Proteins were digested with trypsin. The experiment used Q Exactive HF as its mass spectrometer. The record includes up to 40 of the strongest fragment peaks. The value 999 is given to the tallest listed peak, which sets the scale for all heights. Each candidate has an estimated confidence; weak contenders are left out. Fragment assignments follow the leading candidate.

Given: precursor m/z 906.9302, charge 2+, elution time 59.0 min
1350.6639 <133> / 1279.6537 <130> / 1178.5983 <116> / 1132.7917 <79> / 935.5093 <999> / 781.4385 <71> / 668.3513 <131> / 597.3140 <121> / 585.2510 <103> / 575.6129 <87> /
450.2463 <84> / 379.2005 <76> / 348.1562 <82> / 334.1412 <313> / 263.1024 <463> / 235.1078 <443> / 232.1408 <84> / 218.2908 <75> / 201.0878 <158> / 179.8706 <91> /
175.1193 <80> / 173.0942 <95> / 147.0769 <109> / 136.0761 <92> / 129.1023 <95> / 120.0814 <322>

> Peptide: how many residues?
Residues: 17.

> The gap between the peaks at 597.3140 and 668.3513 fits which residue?
Gap: 71.0373 | Match: alanine (A) | Residue mass: 71.0371

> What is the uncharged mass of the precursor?
1811.846 Da, found by subtracting 1.00728 from the m/z and multiplying the difference by 2.

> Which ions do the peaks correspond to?
120.0814: immonium F | 173.0942: internal AT | 175.1193: y(1) | 201.0878: internal AE | 232.1408: y(2) | 235.1078: a(2) | 263.1024: b(2) | 334.1412: b(3) | 348.1562: internal FAE | 450.2463: y(4) | 597.3140: y(5) | 668.3513: y(6) | 781.4385: y(7) | 935.5093: y(9) | 1178.5983: y(11) | 1279.6537: y(12)

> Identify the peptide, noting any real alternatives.
DFAEATNEPGLAFAFGR
Conf.: 0.99
Lower-ranked matches: none close

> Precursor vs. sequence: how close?
The error is -1.1 ppm relative to the theoretical m/z of 906.9312.